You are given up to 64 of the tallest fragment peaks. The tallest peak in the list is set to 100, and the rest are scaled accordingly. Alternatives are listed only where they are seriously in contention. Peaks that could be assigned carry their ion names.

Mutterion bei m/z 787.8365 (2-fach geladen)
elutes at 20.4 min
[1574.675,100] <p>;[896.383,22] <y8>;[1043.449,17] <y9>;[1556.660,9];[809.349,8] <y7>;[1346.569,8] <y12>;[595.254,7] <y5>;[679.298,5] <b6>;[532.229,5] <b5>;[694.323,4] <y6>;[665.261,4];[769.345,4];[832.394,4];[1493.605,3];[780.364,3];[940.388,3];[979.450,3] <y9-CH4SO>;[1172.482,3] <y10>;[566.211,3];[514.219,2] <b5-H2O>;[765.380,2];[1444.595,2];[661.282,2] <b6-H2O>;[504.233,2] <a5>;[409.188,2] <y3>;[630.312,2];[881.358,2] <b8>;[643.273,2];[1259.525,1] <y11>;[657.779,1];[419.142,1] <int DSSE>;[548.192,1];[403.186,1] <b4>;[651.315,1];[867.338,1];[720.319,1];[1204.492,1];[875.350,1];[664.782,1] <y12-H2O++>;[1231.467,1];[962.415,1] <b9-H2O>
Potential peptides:
* IDSSEFSDVDAM(+15.99)SR, probability 0.99
Mods: oxidation on M12 | Theoretical neutral mass: 1573.6566 Da | Order not shown by the fragments: I1-D2, D10-A11, M12-R14

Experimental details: Biological source: Phytophthora nicotianae. Conditions of this sample: material: zoospore flagella membrane fraction; time: zoospore stage; medium: V8 liquid medium, then 2% water agar for 7 days, zoospores released in water; extract: membrane-enriched (Mem-PER), SDS-PAGE gel band in-gel tryptic digest. Protease used: trypsin. Acquisition instrument: timsTOF Pro.